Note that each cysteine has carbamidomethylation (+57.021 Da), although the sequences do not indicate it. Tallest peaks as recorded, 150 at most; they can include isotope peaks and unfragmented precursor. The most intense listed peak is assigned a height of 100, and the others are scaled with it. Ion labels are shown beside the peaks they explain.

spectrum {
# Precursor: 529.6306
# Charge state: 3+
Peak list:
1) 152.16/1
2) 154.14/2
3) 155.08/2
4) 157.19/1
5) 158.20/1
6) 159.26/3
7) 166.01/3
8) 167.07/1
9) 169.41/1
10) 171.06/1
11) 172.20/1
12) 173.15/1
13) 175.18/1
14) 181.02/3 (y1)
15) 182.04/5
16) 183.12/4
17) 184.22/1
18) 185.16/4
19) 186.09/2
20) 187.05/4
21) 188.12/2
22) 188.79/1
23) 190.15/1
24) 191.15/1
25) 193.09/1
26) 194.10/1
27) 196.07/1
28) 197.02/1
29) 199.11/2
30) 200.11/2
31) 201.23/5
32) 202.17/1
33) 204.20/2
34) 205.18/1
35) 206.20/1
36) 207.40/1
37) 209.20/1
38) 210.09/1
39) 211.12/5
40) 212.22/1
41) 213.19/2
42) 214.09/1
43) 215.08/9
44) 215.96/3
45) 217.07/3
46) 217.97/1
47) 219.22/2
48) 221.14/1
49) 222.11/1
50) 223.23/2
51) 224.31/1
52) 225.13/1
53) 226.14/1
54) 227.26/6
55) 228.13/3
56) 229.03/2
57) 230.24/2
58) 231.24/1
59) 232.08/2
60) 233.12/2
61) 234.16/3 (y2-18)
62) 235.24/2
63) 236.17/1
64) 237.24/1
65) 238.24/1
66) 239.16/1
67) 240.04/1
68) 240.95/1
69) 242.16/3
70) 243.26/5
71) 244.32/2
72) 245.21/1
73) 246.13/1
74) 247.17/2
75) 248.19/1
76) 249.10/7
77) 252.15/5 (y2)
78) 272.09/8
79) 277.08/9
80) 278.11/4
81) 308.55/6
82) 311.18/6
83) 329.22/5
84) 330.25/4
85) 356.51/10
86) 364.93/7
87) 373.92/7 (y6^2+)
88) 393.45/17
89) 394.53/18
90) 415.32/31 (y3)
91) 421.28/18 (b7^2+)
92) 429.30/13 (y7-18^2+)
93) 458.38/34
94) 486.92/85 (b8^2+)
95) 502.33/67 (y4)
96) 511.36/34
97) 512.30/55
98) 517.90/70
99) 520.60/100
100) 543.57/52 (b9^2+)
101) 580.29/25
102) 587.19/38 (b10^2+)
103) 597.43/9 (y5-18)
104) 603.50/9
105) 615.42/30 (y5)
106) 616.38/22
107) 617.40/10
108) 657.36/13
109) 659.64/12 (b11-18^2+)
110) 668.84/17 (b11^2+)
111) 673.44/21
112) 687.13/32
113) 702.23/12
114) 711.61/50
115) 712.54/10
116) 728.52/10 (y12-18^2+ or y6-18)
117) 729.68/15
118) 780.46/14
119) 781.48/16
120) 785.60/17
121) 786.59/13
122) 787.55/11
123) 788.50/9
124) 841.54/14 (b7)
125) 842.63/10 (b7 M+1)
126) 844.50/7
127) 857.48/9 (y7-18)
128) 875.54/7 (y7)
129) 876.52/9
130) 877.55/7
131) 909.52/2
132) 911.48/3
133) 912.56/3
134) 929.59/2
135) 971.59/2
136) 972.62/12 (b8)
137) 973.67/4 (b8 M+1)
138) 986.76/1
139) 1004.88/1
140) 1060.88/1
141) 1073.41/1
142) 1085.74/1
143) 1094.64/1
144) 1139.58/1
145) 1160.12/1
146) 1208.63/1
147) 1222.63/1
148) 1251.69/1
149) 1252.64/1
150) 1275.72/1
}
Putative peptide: IR[Label:13C(6)]PLPEEMLSYAR[Label:13C(6)] (confident)
Elemental formula: C58[13C]12H115N19O20S
Monoisotopic mass: 1585.8689 Da
Matched intensity: 35%
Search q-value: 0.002
Measured neutral mass: 1585.870 Da
Order taken from the database: I1-E6

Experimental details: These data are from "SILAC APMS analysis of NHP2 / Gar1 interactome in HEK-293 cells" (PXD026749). Origin (species): Homo sapiens. Conditions of this sample: strain: HEK293 Flp-In T-REx; material: GFP-Trap immunoprecipitate from whole-cell extract; treatment: doxycycline induction of GFP-tagged bait; time: 3 h induction; extract: SDS-PAGE gel slices, in-gel trypsin digest; mixed silac conditions: parental control cells (light), GFP-NHP2 (medium), GFP-GAR1 (heavy). Digestion of the proteins employed trypsin. Mass spectrometer used: LTQ Orbitrap Elite. Fragment tolerance: 0.5 m/z.